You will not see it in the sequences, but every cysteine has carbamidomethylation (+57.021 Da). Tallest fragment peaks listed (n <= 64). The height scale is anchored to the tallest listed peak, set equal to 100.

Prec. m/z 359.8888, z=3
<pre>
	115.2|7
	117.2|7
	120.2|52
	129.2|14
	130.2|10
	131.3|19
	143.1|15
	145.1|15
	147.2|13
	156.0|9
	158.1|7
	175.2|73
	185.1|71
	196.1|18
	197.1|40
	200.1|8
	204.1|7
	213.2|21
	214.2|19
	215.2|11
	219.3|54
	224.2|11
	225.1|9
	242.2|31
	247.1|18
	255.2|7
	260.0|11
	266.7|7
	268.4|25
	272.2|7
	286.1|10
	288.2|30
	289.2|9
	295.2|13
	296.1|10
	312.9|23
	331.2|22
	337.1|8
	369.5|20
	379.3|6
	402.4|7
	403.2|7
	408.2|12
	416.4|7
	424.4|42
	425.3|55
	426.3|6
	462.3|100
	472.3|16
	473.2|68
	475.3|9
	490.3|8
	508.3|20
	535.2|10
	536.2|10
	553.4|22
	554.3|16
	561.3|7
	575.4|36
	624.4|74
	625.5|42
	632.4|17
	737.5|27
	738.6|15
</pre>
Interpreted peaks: 624.4 [y5], 175.2 [y1], 185.1 [a2 or y4^3], 425.3 [y3], 288.2 [y2], 737.5 [y6], 312.9 [y5^2], 553.4 [y4], 213.2 [b2], 369.5 [y6^2], 738.6 [y6 isotope], 490.3 [y8^2], 158.1 [y1-NH3], 426.3 [y3 isotope]
Likeliest peptide: VLQIAQHLR (99%)
Mods: none
Calculated monoisotopic mass: 1076.6455 Da
Bond coverage: 8 of 8
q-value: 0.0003

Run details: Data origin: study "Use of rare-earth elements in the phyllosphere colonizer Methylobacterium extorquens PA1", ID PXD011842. Taxon: Methylorubrum extorquens PA1. Experimental condition: strain: PA1; material: bacterial cells. Proteins were cut into peptides with trypsin. The fragmentation method was HCD, and the measurements were made on Orbitrap Fusion. Fragments were measured at unit resolution, so match them within 0.5 m/z.